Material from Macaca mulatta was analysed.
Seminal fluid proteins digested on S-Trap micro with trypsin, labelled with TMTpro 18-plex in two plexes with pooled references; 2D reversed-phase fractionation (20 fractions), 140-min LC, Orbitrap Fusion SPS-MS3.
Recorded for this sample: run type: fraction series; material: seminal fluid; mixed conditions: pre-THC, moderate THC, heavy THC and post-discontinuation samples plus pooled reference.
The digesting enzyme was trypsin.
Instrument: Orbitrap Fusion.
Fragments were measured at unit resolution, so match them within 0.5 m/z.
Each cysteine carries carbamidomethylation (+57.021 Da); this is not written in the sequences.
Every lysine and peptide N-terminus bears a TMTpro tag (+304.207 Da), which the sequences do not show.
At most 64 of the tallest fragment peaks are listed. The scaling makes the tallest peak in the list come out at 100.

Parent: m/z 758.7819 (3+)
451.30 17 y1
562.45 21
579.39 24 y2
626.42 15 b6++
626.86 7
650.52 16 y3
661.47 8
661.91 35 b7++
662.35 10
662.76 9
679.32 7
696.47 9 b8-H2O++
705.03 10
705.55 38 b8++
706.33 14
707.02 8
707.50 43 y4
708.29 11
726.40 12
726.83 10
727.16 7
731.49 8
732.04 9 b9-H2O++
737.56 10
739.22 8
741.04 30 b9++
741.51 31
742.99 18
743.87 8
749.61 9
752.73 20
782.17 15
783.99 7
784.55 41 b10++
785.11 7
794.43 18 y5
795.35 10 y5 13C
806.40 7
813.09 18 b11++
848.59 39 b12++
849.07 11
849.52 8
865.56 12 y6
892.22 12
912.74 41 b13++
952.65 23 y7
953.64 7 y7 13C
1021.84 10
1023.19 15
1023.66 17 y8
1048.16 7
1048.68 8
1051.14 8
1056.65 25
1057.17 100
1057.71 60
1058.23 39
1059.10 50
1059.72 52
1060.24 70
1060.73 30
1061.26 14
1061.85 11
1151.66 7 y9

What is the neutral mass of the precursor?
2273.324 Da; that is (m/z − 1.00728) times 3.

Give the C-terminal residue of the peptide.
K (lysine).

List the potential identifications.
* GLSKEQASASGAQK (near certain, 99%)

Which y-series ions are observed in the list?
y1, y2, y3, y4, y5, y6, y7, y8 and y9.

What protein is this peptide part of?
Semenogelin-2 (SEMG2, Q95196), residues 170 to 183 (other genes whose proteins hold it: 4).

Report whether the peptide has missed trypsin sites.
Yes: after K4 (1 in all).

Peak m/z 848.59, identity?
Ion b12++ is the peak at m/z 848.59: the first 12 residues (GLSKEQASASGA), charge 2+.